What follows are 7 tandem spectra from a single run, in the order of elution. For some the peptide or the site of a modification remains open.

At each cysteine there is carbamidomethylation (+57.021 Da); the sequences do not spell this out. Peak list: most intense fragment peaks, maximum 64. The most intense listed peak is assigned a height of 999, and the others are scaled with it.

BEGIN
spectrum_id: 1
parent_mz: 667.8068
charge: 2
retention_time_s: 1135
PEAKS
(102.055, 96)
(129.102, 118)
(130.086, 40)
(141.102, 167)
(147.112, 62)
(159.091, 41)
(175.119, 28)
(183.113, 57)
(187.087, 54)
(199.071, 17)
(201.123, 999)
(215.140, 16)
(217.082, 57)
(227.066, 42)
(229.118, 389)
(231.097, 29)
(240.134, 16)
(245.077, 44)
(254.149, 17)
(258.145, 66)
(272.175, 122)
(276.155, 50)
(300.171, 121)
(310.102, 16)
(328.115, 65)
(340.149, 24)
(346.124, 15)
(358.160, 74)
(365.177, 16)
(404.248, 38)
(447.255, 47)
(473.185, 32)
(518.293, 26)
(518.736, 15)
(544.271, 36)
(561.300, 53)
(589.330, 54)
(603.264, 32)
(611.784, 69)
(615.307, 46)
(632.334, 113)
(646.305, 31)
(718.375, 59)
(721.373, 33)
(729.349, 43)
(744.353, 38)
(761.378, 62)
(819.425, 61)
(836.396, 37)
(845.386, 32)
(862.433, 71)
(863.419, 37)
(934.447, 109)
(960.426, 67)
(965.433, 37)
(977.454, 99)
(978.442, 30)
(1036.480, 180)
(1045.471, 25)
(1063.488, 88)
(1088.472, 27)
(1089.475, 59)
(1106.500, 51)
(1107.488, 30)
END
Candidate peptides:
  DLEDTEANK[Carbamyl]EK | very high, 99%
PTMs: carbamylation on K9
Theoretical neutral mass: 1333.5998 Da
Error: -0.5 ppm
Source protein: Structural maintenance of chromosomes protein 3 (SMC3, Q9UQE7)
Residues: 419-429
Precursor neutral mass: 1333.599 Da
Marked peaks: 102.055 (Imm-E); 129.102 (y1-H2O); 130.086 (y1-NH3); 147.112 (y1); 199.071 (internal-DT-H2O); 201.123 (a2); 217.082 (internal-DT); 227.066 (internal-ED-H2O); 229.118 (b2); 231.097 (internal-TE); 245.077 (internal-ED); 258.145 (y2-H2O); 276.155 (y2); 328.115 (internal-EDT-H2O); 340.149 (b3-H2O); 346.124 (internal-EDT); 358.160 (b3); 447.255 (y3); 473.185 (b4); 544.271 (y4-NH3); 561.300 (y4); 615.307 (y5-NH3); 632.334 (y5); 744.353 (y6-NH3); 761.378 (y6); 862.433 (y7); 960.426 (y8-NH3); 977.454 (y8); 1088.472 (y9-H2O); 1089.475 (y9-NH3); 1106.500 (y9)

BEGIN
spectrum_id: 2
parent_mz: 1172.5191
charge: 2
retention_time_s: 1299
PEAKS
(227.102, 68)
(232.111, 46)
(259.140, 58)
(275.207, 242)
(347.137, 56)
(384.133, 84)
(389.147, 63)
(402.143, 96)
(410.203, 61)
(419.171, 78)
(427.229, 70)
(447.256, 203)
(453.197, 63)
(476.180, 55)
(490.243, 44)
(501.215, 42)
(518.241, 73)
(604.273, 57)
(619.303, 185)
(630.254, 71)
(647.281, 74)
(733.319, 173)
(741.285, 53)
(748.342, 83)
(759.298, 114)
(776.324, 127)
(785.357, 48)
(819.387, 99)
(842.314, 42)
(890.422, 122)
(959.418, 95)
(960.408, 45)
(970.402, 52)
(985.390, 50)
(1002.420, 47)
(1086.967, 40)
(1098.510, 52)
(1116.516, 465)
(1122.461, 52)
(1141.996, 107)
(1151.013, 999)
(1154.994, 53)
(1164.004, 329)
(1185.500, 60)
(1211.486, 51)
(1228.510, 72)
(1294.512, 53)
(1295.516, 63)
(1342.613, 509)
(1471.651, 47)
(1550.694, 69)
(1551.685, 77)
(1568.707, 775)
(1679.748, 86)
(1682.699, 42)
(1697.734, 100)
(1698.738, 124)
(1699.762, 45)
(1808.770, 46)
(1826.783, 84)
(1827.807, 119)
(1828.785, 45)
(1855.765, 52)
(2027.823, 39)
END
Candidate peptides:
  [Carbamyl]-KSCVEEPEPEPEAAEGDGDKK | very high, 99%
PTMs: carbamylation on the N-terminus
Theoretical neutral mass: 2343.0172 Da
Error: +2.7 ppm
Source protein: Hepatoma-derived growth factor (HDGF, P51858)
Residues: 106-126
Precursor neutral mass: 2343.024 Da
Marked peaks: 227.102 (internal-EP); 259.140 (b2); 275.207 (y2); 347.137 (internal-SCV); 389.147 (internal-CVE); 402.143 (b3-NH3); 419.171 (b3); 447.256 (y4); 453.197 (internal-EPEP); 476.180 (internal-SCVE); 490.243 (a4); 501.215 (b4-NH3); 518.241 (b4); 619.303 (y6); 630.254 (b5-NH3); 647.281 (b5); 748.342 (y7); 759.298 (b6-NH3); 776.324 (b6); 819.387 (y8); 890.422 (y9); 985.390 (b8-NH3); 1002.420 (b8); 1086.967 (y20²⁺); 1098.510 (y11-H2O); 1116.516 (y11); 1164.004 (precursor-NH3²⁺); 1211.486 (b10-NH3); 1228.510 (b10); 1342.613 (y13); 1471.651 (y14); 1550.694 (y15-H2O); 1551.685 (y15-NH3); 1568.707 (y15); 1679.748 (y16-H2O); 1697.734 (y16); 1698.738 (y16 isotope); 1808.770 (y17-H2O); 1826.783 (y17)

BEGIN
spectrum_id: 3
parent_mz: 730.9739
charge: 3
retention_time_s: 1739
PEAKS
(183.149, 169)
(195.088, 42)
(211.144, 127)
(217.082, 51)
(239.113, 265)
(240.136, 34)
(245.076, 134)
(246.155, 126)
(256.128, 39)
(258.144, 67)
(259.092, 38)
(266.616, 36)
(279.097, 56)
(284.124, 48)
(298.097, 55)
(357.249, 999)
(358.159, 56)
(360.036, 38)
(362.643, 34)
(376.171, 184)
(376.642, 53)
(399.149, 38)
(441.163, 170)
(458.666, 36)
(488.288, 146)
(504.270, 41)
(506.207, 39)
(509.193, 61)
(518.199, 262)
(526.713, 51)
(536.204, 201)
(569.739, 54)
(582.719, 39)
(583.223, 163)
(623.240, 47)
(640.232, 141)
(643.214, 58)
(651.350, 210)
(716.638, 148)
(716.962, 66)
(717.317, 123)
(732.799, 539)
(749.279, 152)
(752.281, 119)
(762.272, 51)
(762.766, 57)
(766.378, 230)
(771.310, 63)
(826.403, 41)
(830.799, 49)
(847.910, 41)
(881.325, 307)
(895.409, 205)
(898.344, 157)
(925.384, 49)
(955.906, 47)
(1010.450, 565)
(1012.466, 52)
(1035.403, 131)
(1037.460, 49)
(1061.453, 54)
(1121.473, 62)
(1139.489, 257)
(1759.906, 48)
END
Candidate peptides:
  THHCSEEK[Carbamyl]EDEDYMPIK | very high, 99%
PTMs: carbamylation on K8
Theoretical neutral mass: 2189.8994 Da
Error: +0.2 ppm
Source protein: Peptidyl-prolyl cis-trans isomerase-like 4 (PPIL4, Q8WUA2)
Residues: 389-405
Precursor neutral mass: 2189.900 Da
Marked peaks: 183.149 (internal-PI-CO); 211.144 (internal-PI); 217.082 (internal-SE); 239.113 (b2); 245.076 (internal-ED); 259.092 (internal-EE); 279.097 (internal-DY); 298.097 (internal-HC); 357.249 (y3); 358.159 (b3-H2O); 376.171 (b3); 376.642 (b6²⁺); 441.163 (b7²⁺); 488.288 (y4); 518.199 (b4-H2O); 526.713 (b8²⁺); 536.204 (b4); 582.719 (b9-NH3²⁺); 623.240 (b5); 640.232 (b10-NH3²⁺); 651.350 (y5); 752.281 (b6); 762.272 (b12-NH3²⁺); 762.766 (b12-NH3²⁺ isotope); 766.378 (y6); 881.325 (b7); 1010.450 (y8); 1035.403 (b8-NH3); 1121.473 (y9-H2O); 1139.489 (y9)

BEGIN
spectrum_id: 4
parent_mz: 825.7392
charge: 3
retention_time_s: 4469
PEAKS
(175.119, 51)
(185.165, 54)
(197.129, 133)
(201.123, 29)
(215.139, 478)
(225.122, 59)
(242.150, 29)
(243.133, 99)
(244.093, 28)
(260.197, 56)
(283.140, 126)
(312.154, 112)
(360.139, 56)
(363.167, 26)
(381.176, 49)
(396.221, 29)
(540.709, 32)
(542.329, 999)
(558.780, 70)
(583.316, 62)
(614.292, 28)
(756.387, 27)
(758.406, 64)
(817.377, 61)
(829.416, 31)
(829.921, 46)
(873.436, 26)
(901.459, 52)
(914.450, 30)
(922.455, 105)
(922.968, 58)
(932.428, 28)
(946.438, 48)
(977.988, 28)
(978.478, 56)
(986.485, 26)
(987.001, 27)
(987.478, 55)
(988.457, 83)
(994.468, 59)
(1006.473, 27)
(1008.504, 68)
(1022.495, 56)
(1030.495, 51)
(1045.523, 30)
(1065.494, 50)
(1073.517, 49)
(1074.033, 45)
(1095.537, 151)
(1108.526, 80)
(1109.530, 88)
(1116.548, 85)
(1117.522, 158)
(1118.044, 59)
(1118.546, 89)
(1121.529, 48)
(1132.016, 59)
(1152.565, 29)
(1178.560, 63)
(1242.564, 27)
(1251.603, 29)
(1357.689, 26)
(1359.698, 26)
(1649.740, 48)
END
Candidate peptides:
  [Carbamyl]-EISSSQWEKLQKDDTDPGQLK | moderate, 65%
  EISSSQWEK[Carbamyl]LQKDDTDPGQLK | very low, 25%
The site of the modification is ambiguous.
Source protein: Origin recognition complex subunit 5 (ORC5, O43913)
Residues: 272-292
Precursor neutral mass: 2474.196 Da
Marked peaks (top candidate): 260.197 (y2); 283.140 (internal-PGQ); 396.221 (internal-PGQL); 542.329 (y5); 558.780 (y10²⁺); 614.292 (y11-NH3²⁺); 758.406 (y7); 873.436 (y8); 988.457 (y9); 1008.504 (y17²⁺); 1095.537 (y19²⁺); 1116.548 (y10); 1357.689 (y12)

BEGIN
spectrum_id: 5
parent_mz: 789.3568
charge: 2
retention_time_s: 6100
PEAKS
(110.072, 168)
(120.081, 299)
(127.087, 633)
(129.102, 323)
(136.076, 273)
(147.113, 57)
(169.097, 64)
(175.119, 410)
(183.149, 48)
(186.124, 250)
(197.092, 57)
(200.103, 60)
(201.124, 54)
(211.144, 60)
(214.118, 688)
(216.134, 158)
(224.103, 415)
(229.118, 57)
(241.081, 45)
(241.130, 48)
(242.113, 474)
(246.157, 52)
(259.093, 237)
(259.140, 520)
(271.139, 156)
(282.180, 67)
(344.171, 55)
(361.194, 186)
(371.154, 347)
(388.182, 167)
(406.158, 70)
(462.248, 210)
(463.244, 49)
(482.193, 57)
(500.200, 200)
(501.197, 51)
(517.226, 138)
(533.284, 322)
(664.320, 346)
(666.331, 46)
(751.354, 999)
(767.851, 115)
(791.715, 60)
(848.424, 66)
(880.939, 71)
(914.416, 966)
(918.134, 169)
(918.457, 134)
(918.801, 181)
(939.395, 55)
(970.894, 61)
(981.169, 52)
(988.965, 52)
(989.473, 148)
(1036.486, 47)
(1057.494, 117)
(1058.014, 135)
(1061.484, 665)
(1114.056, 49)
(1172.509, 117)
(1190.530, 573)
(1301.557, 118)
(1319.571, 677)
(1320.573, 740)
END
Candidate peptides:
  [Carbamyl]-SKEEFYSMATWR | very high, 99%
PTMs: carbamylation on the N-terminus
Theoretical neutral mass: 1576.6980 Da
Error: +0.6 ppm
Source protein: Villin-like protein (VILL, O15195)
Residues: 834-845
Precursor neutral mass: 1576.699 Da
Marked peaks: 120.081 (Imm-F); 136.076 (Imm-Y); 175.119 (y1); 241.081 (internal-EE-H2O); 241.130 (b2-H2O); 242.113 (b2-NH3); 259.093 (internal-EE); 259.140 (b2); 344.171 (y2-NH3); 361.194 (y2); 371.154 (b3-NH3); 388.182 (b3); 406.158 (internal-EEF); 462.248 (y3); 500.200 (b4-NH3); 517.226 (b4); 533.284 (y4); 664.320 (y5); 751.354 (y6); 914.416 (y7); 1061.484 (y8); 1172.509 (y9-H2O); 1190.530 (y9); 1301.557 (y10-H2O); 1319.571 (y10); 1320.573 (y10 isotope)

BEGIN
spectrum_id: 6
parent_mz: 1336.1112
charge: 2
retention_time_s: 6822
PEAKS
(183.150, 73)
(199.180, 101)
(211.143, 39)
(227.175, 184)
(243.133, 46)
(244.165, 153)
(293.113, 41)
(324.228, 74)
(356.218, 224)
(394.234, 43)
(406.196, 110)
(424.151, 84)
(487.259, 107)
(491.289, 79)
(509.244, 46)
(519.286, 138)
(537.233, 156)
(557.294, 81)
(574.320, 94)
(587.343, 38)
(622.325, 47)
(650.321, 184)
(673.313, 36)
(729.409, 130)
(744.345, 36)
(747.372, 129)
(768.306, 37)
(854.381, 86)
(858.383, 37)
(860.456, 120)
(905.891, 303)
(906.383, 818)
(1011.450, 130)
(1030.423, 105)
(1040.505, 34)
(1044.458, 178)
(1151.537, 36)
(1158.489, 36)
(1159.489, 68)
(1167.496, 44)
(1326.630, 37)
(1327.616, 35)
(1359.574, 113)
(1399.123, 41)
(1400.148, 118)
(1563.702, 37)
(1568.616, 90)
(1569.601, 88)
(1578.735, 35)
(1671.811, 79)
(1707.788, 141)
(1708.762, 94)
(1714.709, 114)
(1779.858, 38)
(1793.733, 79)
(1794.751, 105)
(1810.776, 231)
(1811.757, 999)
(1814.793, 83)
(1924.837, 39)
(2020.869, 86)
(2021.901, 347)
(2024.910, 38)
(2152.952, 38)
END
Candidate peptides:
  LLEYMPLPPEEAEN[Deamidated]GENAGNEEPK | very high, 99%
PTMs: deamidation on N14
Theoretical neutral mass: 2670.2007 Da
Error: +2.7 ppm
Source protein: Apoptosis inhibitor 5 (API5, Q9BZZ5)
Residues: 314-337
Precursor neutral mass: 2670.208 Da
Marked peaks: 183.150 (internal-PL-CO); 199.180 (a2); 211.143 (internal-PL); 227.175 (b2); 243.133 (internal-LE); 244.165 (y2); 293.113 (internal-EY); 356.218 (b3); 406.196 (internal-LEY); 424.151 (internal-EYM); 491.289 (a4); 519.286 (b4); 622.325 (a5); 650.321 (b5); 673.313 (y6); 744.345 (y7); 747.372 (b6); 858.383 (y8); 860.456 (b7); 906.383 (y17²⁺); 1011.450 (y19²⁺); 1044.458 (y10); 1158.489 (y21²⁺); 1159.489 (y11); 1359.574 (y13); 1714.709 (y16); 1793.733 (y17-H2O); 1794.751 (y17-NH3); 1811.757 (y17); 1924.837 (y18); 2021.901 (y19); 2152.952 (y20)

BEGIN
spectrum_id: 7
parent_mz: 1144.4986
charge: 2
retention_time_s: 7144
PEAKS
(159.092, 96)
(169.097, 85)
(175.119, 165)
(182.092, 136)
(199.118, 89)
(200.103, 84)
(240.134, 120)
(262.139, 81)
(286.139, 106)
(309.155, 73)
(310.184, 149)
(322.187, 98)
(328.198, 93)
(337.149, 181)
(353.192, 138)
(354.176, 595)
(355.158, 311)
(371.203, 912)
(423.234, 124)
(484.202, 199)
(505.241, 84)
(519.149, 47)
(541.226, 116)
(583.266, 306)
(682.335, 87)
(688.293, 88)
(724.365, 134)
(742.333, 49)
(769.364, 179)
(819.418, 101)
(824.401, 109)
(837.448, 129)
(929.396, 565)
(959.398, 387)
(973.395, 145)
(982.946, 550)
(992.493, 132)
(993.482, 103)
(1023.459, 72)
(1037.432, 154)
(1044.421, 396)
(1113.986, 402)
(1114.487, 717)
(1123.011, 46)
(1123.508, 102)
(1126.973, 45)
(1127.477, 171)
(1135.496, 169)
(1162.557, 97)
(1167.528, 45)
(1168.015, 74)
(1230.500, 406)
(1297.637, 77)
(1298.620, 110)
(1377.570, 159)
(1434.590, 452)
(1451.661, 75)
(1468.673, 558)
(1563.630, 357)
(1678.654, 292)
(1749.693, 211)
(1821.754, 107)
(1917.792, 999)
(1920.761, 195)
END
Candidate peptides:
  [Carbamyl]-QAKPAADEGFWDCSVCTFR | high, 90%
  QAK[Carbamyl]PAADEGFWDCSVCTFR | very low, 10%
The site of the modification is ambiguous.
PTMs: carbamylation on the N-terminus
Theoretical neutral mass: 2286.9786 Da
Error: +1.8 ppm
Source protein: RING1 and YY1-binding protein (RYBP, Q8N488)
Residues: 15-33
Precursor neutral mass: 2286.983 Da
Marked peaks (top candidate): 159.092 (Imm-W); 169.097 (internal-PA); 175.119 (y1); 240.134 (internal-PAA); 322.187 (y2); 353.192 (b3-H2O); 354.176 (b3-NH3); 355.158 (internal-PAAD); 371.203 (b3); 423.234 (y3); 484.202 (internal-PAADE); 541.226 (internal-PAADEG); 583.266 (y4); 682.335 (y5); 769.364 (y6); 929.396 (y7); 959.398 (y16²⁺); 1044.421 (y8); 1135.496 (precursor-H2O²⁺); 1230.500 (y9); 1377.570 (y10); 1434.590 (y11); 1563.630 (y12); 1678.654 (y13); 1749.693 (y14); 1917.792 (y16)

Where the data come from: Source organism: Homo sapiens. Proteins were cut into peptides with trypsin. For these spectra the fragmentation method was HCD.